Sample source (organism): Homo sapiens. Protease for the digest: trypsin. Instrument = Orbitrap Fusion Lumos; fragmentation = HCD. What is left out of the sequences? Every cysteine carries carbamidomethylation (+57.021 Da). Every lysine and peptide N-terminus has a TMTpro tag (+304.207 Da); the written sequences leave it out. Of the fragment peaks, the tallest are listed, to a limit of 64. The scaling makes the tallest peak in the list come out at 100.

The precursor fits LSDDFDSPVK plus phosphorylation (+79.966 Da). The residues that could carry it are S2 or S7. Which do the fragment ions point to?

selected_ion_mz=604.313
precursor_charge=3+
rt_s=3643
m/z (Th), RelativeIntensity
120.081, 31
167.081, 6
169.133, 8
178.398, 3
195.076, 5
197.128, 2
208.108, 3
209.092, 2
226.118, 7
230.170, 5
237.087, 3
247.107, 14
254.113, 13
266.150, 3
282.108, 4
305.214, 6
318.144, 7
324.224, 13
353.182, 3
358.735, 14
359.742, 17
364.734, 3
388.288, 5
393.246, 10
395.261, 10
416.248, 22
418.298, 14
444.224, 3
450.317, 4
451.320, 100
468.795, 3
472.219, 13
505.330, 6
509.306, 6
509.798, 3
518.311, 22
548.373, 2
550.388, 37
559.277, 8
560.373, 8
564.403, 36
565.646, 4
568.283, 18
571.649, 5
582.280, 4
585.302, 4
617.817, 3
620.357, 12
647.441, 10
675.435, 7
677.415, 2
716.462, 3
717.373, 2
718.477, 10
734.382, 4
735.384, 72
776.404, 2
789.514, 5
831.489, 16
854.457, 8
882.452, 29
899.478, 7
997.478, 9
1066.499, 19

The peptide is LSDDFDS(ph)PVK; the site is S7. What is seen for b3 at 620.357, b4 at 735.384 and b5 at 882.452 fits S7 and does not fit S2.

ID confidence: strong, 90%
Peak assignments:
y1: 451.320
y2: 550.388
y3: 647.441
y3++: 324.224
b1: 418.298
b2: 505.330
b3: 620.357
b4: 735.384
b5: 882.452
b6: 997.478
y4-H3PO4: 716.462
y4-H3PO4++: 358.735
y5-H3PO4: 831.489
y5-H3PO4++: 416.248
b4-H2O: 717.373
b7-H3PO4: 1066.499
a5: 854.457
p-H3PO4+++: 571.649
internal PV-CO: 169.133
internal PV: 197.128
F immonium: 120.081
whole tag: 305.214